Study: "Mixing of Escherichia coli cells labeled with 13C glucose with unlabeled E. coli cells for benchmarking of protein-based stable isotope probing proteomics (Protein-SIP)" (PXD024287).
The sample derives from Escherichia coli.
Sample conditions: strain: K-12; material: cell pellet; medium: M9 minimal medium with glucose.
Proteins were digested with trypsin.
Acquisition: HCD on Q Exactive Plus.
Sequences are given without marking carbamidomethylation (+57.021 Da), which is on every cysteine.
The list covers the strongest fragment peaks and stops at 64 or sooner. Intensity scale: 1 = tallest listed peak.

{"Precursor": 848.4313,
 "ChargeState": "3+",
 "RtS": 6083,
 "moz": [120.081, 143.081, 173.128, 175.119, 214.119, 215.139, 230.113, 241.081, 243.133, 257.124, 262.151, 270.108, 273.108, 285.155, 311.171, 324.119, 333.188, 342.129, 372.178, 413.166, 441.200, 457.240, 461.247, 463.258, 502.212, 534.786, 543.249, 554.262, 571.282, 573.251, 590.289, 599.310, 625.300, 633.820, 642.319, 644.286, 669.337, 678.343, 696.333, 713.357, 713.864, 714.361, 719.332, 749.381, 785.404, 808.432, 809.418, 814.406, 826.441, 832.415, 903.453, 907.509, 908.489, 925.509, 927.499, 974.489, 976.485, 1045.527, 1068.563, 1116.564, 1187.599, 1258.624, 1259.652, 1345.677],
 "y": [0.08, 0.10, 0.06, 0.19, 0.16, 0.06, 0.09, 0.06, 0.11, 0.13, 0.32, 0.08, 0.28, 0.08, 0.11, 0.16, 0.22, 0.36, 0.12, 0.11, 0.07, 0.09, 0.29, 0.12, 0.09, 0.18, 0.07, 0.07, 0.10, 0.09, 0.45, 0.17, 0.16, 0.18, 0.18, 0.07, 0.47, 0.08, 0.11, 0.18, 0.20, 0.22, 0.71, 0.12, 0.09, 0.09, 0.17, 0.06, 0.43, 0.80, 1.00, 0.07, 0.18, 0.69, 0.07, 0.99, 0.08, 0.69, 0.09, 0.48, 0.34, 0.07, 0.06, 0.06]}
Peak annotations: 175.119 is y1, 262.151 is y2, 333.188 is y3, 461.247 is y4, 590.289 is y5, 719.332 is y6, 832.415 is y7, 903.453 is y8, 974.489 is y9, 1045.527 is y10, 1116.564 is y11, 1187.599 is y12, 1345.677 is y14, 457.240 is b4, 571.282 is b5, 642.319 is b6, 814.406 is y7-H2O, 311.171 is b3-H2O, 554.262 is b5-NH3, 625.300 is b6-NH3, 173.128 is a2, 143.081 is internal AA, 214.119 is internal AAA, 215.139 is internal LE-CO, 230.113 is internal TQ, 243.133 is internal LE, 257.124 is internal QQ, 285.155 is internal AAAA, 372.178 is internal LEE
What it could be:
* VTQQNASLVQESAAAAAALEEQASR (prob. 99%)
PTMs: none; Theoretical neutral mass: 2542.2623 Da; Precursor error: +3.8 ppm; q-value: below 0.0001; Source protein: Methyl-accepting chemotaxis protein II (tar, P07017); Order taken from the database: V1-Q4, S7-E11, S12-A13